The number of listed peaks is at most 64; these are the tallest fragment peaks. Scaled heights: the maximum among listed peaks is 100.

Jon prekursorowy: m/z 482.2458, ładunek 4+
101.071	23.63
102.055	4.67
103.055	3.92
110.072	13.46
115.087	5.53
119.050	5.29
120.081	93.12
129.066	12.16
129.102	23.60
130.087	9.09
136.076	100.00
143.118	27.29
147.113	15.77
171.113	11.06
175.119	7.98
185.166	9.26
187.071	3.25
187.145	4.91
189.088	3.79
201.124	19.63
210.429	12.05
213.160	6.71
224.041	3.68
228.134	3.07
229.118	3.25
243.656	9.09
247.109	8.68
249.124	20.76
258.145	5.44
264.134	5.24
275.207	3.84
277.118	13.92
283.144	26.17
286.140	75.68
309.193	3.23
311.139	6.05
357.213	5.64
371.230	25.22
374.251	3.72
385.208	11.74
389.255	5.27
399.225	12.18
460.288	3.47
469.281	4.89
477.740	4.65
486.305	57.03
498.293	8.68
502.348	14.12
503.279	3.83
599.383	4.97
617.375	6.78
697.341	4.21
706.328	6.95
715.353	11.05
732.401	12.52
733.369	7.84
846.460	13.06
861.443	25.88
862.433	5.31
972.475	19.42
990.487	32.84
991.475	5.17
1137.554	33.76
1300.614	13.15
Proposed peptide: IGDLVQYFEEDDARKK
Probability correct: 0.99
Modified residues: none | Formula: C85H132N22O29 | Precursor mass error: +0.5 ppm | Intensity explained: 76% | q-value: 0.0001 | Protein match: HTH-type transcriptional regulator MntR (mntR, P54512) | Neutral mass: 1924.954 Da | Order not shown by the fragments: I1-G2, A13-R14
Fragment annotation:
147.11: y1
275.21: y2
502.35: y4
617.38: y5
309.19: y5++
732.40: y6
861.44: y7
990.49: y8
1137.55: y9
1300.61: y10
171.11: b2
286.14: b3
399.23: b4
498.29: b5
129.10: y1-H2O
130.09: y1-NH3
972.48: y8-H2O
706.33: y11-NH3++
143.12: a2
258.15: a3
371.23: a4
477.74: parent-H2O++++
185.17: int LV-CO
187.07: int DA
201.12: int DL-CO
213.16: int LV
228.13: int VQ
229.12: int DL
249.12: int FE-CO
277.12: int FE
283.14: int YF-CO
311.14: int YF
385.21: int GDLV
101.07: Q immonium
102.06: E immonium
120.08: F immonium
136.08: Y immonium

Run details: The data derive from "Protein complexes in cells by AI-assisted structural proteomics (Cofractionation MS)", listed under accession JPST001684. Sample source (organism): Bacillus subtilis subsp. subtilis str. 168. Enzyme used for proteolysis: trypsin. Acquisition instrument: Q Exactive.